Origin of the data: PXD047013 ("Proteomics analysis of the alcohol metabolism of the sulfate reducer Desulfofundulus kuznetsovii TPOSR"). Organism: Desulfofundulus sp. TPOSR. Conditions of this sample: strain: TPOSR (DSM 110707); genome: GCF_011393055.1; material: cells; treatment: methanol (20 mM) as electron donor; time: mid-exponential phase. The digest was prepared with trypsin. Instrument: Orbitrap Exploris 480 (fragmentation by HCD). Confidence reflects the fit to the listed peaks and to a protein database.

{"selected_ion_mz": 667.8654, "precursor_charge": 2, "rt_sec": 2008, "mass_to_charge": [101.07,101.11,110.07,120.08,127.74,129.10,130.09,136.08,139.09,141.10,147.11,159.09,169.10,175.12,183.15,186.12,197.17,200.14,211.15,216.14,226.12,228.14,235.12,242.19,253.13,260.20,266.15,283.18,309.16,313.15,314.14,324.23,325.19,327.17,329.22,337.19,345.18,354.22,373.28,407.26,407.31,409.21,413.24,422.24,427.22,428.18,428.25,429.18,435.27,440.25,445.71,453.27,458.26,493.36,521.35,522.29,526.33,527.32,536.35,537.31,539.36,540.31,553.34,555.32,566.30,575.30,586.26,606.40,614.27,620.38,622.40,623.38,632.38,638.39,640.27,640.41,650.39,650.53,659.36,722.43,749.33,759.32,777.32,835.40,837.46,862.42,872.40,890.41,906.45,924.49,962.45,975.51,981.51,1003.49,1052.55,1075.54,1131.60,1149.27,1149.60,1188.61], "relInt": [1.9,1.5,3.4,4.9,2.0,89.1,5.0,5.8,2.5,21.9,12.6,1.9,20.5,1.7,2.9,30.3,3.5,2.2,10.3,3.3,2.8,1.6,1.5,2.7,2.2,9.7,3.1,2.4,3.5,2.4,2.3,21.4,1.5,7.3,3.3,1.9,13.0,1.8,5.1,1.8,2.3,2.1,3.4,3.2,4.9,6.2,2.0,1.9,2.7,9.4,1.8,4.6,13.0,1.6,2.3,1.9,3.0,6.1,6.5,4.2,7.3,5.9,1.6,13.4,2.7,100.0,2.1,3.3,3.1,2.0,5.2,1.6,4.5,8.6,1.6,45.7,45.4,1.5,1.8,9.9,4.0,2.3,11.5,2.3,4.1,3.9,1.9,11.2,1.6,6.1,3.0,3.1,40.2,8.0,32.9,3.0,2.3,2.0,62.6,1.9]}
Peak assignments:
y1 +K 147.11
y2 +L 260.20
y3 +L 373.28
y4 +Y 536.35
y5 +W 722.43
y6 +D 837.46
y7 +S 924.49
y8 +G 981.51
y9 +A 1052.55
y10 +P 1149.60
y10²⁺ 575.30
b2 +GK 186.12
b3 +P 283.18
b4 +A 354.22
b9 962.45
b10 +L 1075.54
b11 +L 1188.61
y1-H2O 129.10
y1-NH3 130.09
y2-H2O 242.19
y10-H2O 1131.60
y10-H2O²⁺ 566.30
b2-NH3 169.10
b3-NH3 266.15
b4-NH3 337.19
prec-NH3²⁺ 659.36
int(PAG) 226.12
int(PAGS) 313.15
int(PAGSD) 428.18
int(PAGSDW) 614.27
imm. K 101.11
imm. Y 136.08
imm. W 159.09
Sequences that fit: {"GKPAGSDWYLLK": "99%"}
Modifications: none
Formula: C63H95N15O17
Theoretical neutral mass: 1333.7030 Da
Error: +9.9 ppm
Precursor neutral mass: 1333.716 Da
Residues whose order the peaks leave open: G1-K2